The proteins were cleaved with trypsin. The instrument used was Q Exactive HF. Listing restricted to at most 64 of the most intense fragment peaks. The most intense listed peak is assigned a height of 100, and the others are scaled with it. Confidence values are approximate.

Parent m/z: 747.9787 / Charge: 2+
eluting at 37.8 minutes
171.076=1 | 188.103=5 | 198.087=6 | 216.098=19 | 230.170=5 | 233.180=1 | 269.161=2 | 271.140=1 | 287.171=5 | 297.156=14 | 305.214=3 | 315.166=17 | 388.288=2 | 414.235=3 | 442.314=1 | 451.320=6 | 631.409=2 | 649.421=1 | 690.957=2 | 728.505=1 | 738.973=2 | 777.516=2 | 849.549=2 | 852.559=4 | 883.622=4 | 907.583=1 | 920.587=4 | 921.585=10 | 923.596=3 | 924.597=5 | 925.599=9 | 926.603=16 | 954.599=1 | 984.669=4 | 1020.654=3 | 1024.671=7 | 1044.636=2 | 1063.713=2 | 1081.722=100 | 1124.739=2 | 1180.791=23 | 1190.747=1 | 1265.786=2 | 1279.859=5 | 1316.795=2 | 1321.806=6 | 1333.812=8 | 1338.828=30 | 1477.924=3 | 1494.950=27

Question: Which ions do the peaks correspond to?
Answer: {"451.320": "y1 +K(tmtpro)", "883.622": "y2 +K(tmtpro)", "984.669": "y3 +T", "1081.722": "y4 +P", "1180.791": "y5 +V", "1279.859": "y6 +V", "690.957": "y7++ +T", "216.098": "b2 +NT", "315.166": "b3 +V", "414.235": "b4 +V", "1044.636": "b7 +PTK(tmtpro)", "1063.713": "y4-H2O", "198.087": "b2-H2O", "297.156": "b3-H2O", "188.103": "a2", "287.171": "a3", "738.973": "p-H2O++", "1494.950": "p", "631.409": "internal PTK(tmtpro)", "305.214": "whole tag"}

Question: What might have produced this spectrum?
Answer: NTVVPTK(tmtpro)K(tmtpro)
Estimated confidence: confident
Also possible: -

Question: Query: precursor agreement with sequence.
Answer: The error is +0.1 ppm, given a calculated m/z of 747.9786.

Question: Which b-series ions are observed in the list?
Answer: b2, b3, b4 and b7.

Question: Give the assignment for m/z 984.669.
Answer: m/z 984.669: y3, the last 3 residues (TKK), charge 1+.

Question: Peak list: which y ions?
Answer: y1, y2, y3, y4, y5, y6 and y7.